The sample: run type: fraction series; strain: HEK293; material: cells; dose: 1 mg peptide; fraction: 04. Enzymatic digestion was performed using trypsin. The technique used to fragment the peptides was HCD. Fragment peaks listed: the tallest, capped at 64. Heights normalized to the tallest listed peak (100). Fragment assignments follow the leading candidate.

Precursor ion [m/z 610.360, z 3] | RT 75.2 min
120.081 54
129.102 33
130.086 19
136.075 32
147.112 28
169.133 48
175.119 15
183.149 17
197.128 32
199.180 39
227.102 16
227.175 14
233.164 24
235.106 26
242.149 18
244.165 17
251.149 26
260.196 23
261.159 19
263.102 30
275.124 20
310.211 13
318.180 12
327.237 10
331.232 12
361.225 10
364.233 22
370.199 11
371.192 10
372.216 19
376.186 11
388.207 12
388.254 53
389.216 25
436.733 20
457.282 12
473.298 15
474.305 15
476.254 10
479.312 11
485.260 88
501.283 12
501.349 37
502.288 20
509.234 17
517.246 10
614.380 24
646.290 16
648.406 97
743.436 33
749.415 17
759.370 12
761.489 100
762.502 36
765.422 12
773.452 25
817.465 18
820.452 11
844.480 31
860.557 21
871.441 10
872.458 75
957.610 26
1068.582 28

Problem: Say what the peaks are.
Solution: y_1 at 147.112; y_2 at 260.196; y_3 at 331.232; y_4 at 388.254; y_6 at 648.406; y_7 at 761.489; y_8 at 860.557; y_9 at 957.610; y_9++ at 479.312; b_2 at 227.175; b_3 at 364.233; b_4++ at 251.149; b_5 at 614.380; b_6++ at 372.216; b_7 at 872.458; b_7++ at 436.733; b_8++ at 485.260; b_9 at 1068.582; y_1-H2O at 129.102; y_1-NH3 at 130.086; b_8-H2O++ at 476.254; a_2 at 199.180; internal PV-CO at 169.133; internal PV at 197.128; internal EP at 227.102; internal IF-CO at 233.164; internal IGA at 242.149; internal IF at 261.159; internal HH at 275.124; internal PVI at 310.211; internal FIG at 318.180; internal LHH at 388.207; internal FIGA at 389.216; internal PVIF at 457.282; internal HLEE at 509.234; internal HHLE at 517.246; Imm-F at 120.081

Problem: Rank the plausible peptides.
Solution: ILHHLEEPVIFIGALK
Assignment confidence: confident

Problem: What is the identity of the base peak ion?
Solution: What appears at m/z 761.489 is y_7, namely the last 7 residues (IFIGALK), charge 1+.

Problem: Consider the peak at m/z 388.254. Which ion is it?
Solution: The signal at m/z 388.254 corresponds to y_4, namely the last 4 residues (GALK), charge 1+.

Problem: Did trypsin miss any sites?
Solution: None.

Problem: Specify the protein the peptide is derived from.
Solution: Fanconi anemia core complex-associated protein 100 (FAAP100, Q0VG06), residues 274 to 289.